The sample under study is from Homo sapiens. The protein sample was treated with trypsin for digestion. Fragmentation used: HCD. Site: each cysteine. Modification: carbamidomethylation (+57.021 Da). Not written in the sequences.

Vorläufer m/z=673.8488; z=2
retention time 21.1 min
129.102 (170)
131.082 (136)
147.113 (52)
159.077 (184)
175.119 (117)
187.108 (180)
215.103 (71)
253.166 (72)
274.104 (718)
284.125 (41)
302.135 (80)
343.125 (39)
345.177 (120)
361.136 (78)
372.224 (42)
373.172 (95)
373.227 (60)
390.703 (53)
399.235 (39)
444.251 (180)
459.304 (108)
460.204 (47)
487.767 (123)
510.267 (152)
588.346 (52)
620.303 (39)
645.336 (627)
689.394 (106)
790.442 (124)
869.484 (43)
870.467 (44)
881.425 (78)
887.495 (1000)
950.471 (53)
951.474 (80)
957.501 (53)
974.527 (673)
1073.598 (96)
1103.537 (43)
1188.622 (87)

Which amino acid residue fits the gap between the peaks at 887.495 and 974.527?
Measured gap 87.032 versus residue mass 87.032: a match to serine (S).

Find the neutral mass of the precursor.
By the relation M = (m/z − 1.00728) × 2, M is 1345.683 Da.

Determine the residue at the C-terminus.
That is arginine (R).

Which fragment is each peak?
175.119 (y1), 459.304 (y4), 588.346 (y5), 689.394 (y6), 790.442 (y7), 887.495 (y8), 444.251 (y8^2+), 974.527 (y9), 487.767 (y9^2+), 1073.598 (y10), 1188.622 (y11), 159.077 (b2), 274.104 (b3), 373.172 (b4), 460.204 (b5), 869.484 (y8-H2O), 870.467 (y8-NH3), 957.501 (y9-NH3), 131.082 (a2), 345.177 (a4), 187.108 (VS internal), 215.103 (DV internal), 284.125 (DVS-H2O internal), 302.135 (DVS internal)

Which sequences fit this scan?
SADVSPTTEGVKR [0.99]